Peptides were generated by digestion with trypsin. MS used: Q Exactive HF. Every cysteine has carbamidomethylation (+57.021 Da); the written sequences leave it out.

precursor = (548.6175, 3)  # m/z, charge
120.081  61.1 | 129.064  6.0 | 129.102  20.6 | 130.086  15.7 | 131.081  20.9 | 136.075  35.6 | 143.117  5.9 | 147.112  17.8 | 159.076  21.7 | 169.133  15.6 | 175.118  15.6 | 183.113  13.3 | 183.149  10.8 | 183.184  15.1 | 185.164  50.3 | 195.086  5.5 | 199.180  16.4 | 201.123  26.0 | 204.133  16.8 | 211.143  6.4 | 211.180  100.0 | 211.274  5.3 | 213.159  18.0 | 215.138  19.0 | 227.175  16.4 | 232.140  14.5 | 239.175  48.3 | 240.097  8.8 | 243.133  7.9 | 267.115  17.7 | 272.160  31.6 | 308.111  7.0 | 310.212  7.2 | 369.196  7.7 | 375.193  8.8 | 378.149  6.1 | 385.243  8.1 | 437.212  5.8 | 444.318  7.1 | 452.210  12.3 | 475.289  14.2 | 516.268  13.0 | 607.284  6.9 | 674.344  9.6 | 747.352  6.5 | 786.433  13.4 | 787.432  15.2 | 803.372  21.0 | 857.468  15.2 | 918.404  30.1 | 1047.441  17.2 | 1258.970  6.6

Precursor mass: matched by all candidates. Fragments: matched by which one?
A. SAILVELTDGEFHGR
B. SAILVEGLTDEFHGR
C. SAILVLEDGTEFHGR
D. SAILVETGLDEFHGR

C, that is, SAILVLEDGTEFHGR.

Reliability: 99%
Fragment annotation: 120.08 Imm-F; 131.08 a2; 159.08 b2; 175.12 y1; 232.14 y2; 272.16 b3; 369.20 y3; 385.24 b4; 516.27 y4; 803.37 y7; 918.40 y8; 1047.44 y9